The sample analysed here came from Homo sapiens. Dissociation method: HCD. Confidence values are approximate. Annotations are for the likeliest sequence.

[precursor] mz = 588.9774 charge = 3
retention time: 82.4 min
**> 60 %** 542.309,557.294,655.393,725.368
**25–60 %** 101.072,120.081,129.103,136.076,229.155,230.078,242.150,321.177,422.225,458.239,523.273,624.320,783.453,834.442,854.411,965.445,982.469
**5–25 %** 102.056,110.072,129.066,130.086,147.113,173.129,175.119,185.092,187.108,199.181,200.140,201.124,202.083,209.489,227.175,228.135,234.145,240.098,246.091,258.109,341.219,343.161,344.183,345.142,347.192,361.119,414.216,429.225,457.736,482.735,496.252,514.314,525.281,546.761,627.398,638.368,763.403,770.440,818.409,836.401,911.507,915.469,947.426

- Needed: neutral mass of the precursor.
  By the relation M = (m/z − 1.00728) × 3, M is 1763.910 Da.

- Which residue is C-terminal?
  K (lysine).

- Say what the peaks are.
  - 101.072: Q immonium
- 129.103: y1-H2O+
- 130.086: y1-NH3+
- 147.113: y1+
- 199.181: int(LL-CO)
- 200.140: int(NL-CO)
- 227.175: int(LL)
- 228.135: int(NL)
- 234.145: y2+
- 242.150: int(LQ)
- 258.109: int(QQ[+0.9840])
- 321.177: y3+
- 341.219: int(NLL)
- 414.216: int(WNL)
- 422.225: y4+
- 429.225: b3+
- 482.735: y9-H2O++
- 514.314: a4+
- 523.273: y5+
- 525.281: b4-NH3+
- 542.309: b4+
- 546.761: y10-H2O++
- 624.320: y6+
- 627.398: a5+
- 638.368: b5-NH3+
- 655.393: b5+
- 725.368: y7+
- 783.453: b6+
- 836.401: y8-H2O+
- 854.411: y8+
- 911.507: b7+
- 965.445: y9-NH3+
- 982.469: y9+

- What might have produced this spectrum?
  KWNLLQQQ[+0.9840]TTTTSSK, very high